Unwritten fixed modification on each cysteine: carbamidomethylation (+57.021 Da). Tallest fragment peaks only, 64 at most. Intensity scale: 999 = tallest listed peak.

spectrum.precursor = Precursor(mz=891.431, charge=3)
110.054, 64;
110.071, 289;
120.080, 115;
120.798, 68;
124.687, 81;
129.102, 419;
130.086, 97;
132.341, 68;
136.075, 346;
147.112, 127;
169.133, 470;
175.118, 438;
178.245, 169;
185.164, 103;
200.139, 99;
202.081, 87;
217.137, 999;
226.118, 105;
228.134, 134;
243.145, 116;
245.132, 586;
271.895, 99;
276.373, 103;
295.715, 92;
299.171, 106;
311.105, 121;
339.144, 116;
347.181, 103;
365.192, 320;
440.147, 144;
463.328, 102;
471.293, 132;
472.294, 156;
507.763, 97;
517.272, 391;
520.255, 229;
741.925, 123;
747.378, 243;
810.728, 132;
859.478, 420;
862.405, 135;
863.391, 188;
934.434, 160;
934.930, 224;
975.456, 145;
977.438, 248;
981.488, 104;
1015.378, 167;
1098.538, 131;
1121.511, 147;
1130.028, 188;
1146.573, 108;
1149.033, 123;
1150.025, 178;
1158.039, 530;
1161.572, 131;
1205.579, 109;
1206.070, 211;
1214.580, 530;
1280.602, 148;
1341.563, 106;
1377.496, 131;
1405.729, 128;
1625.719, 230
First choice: IMLGGSFVNKYENNKDDNIMVDR
Chance of being right: 0.90
Competing matches: none found
PTMs: none; Formula: C114H182N32O38S2; Calculated mass: 2671.2734 Da; Backbone bonds with an ion: 9 of 22; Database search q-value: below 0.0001; Neutral mass: 2671.271 Da; Order not shown by the fragments: I1-M2, G4-V8, N9-K10, Y11-K15, N18-I19, M20-D22
Fragment assignments: 175.12 [y1]; 520.26 [y4]; 747.38 [y6]; 862.41 [y7]; 977.44 [y8]; 1625.72 [y13]; 934.43 [y15++]; 1158.04 [y20++]; 1214.58 [y21++]; 245.13 [b2]; 365.19 [y6-H2O++]; 975.46 [y16-NH3++]; 1149.03 [y20-H2O++]; 1205.58 [y21-H2O++]; 1206.07 [y21-NH3++]; 217.14 [a2]; 200.14 [int NI-CO]; 202.08 [int GGS]; 228.13 [int NI]; 243.15 [int NK]; 120.08 [immonium F]; 136.08 [immonium Y]; 934.93 [y15++ 13C]

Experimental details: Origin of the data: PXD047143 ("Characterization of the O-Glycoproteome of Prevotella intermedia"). The sample derives from Prevotella intermedia ATCC 25611 = DSM 20706. The sample: strain: ATCC 25611. The digest was prepared with trypsin. Instrument used: Orbitrap Fusion Lumos.